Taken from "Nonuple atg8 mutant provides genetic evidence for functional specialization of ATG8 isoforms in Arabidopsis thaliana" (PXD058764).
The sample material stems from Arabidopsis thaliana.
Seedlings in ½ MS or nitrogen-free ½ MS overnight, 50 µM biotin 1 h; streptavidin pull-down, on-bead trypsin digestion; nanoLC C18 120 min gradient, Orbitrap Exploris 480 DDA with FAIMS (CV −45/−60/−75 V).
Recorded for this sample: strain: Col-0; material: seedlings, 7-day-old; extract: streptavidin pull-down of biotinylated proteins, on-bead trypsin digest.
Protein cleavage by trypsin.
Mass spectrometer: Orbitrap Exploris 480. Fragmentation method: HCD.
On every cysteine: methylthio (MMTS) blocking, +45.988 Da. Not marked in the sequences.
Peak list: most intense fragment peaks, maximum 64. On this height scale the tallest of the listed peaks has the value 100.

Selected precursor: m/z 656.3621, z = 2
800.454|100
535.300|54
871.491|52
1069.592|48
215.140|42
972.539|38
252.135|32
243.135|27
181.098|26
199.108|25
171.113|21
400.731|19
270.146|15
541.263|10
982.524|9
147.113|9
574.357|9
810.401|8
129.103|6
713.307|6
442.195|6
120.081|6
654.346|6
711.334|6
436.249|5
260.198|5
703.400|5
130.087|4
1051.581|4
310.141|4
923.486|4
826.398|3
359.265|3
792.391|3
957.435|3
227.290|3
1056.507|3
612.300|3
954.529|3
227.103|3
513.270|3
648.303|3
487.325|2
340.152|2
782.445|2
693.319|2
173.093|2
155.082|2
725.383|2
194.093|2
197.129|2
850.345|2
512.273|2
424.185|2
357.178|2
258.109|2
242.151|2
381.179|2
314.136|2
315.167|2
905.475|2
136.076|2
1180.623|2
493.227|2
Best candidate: IEPTAPESQVLK, 0.99
Modified residues: none
Bonds covered: 10 of 11
Order not shown by the fragments: I1-E2
Peak annotations:
129.103: y1-H2O
130.087: y1-NH3
147.113: y1
155.082: int(TA-H2O)
171.113: int(PT-CO)
173.093: int(TA)
181.098: int(PT-H2O)
199.108: int(PT)
215.140: a2
227.103: int(EP)
243.135: b2
252.135: int(PTA-H2O)
260.198: y2
270.146: int(PTA)
314.136: int(PES)
315.167: int(SQV)
359.265: y3
400.731: y7^2+
436.249: y8^2+
442.195: int(PESQ)
487.325: y4
512.273: b5
535.300: y10^2+
541.263: int(PESQV)
574.357: y5
654.346: int(PESQVL)
703.400: y6
782.445: y7-H2O
800.454: y7
871.491: y8
954.529: y9-H2O
972.539: y9
1051.581: y10-H2O
1069.592: y10
1180.623: y11-H2O